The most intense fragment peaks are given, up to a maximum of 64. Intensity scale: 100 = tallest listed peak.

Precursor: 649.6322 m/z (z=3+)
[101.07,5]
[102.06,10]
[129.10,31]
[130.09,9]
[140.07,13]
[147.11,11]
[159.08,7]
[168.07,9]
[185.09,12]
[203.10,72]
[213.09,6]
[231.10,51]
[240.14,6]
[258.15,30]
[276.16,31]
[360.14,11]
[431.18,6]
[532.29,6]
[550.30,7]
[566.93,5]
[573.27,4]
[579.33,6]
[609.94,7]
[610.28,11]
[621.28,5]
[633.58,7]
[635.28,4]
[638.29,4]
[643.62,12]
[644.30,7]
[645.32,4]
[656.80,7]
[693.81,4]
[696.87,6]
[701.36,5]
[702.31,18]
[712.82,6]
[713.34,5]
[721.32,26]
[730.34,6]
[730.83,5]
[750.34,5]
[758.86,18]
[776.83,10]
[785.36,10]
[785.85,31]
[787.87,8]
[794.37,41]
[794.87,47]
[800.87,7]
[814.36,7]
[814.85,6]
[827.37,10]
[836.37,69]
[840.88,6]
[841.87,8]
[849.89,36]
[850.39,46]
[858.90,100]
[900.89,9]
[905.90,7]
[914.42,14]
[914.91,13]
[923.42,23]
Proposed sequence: TEEAIANLAKQYEGDEK + a calcium ion in place of two protons (+37.947 Da) (site open) (0.90)
Taxon: Acididesulfobacillus acetoxydans
Peak assignments:
* 101.07 = imm(Q)
* 102.06 = imm(E)
* 129.10 = y1-H2O
* 130.09 = y1-NH3
* 147.11 = y1
* 203.10 = a2
* 213.09 = b2-H2O
* 231.10 = b2
* 258.15 = y2-H2O
* 276.16 = y2
* 360.14 = b3
* 431.18 = b4
* 643.62 = p-H2O^3
* 693.81 = y12-NH3^2
* 702.31 = y12^2
* 750.34 = b13^2
* 758.86 = y13^2
* 785.36 = y14-H2O^2
* 794.37 = y14^2
* 827.37 = b15-H2O^2
* 836.37 = b15^2
* 849.89 = y15-H2O^2
* 850.39 = y15-NH3^2
* 858.90 = y15^2
* 900.89 = b16^2
* 914.42 = y16-H2O^2
* 914.91 = y16-NH3^2
* 923.42 = y16^2

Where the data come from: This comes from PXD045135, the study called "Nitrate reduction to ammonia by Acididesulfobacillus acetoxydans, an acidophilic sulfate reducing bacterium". Biological source: Acididesulfobacillus acetoxydans. Acididesulfobacillus acetoxydans, an acidophilic sulfate reducer, was grown with nitrate or sulfate as electron acceptor to find enzymes of dissimilatory nitrate reduction to ammonium. Comparative proteomics of four biological replicates per condition was performed. Proteolytic enzyme: trypsin. MS instrument: Orbitrap Exploris 480 | fragmentation: HCD.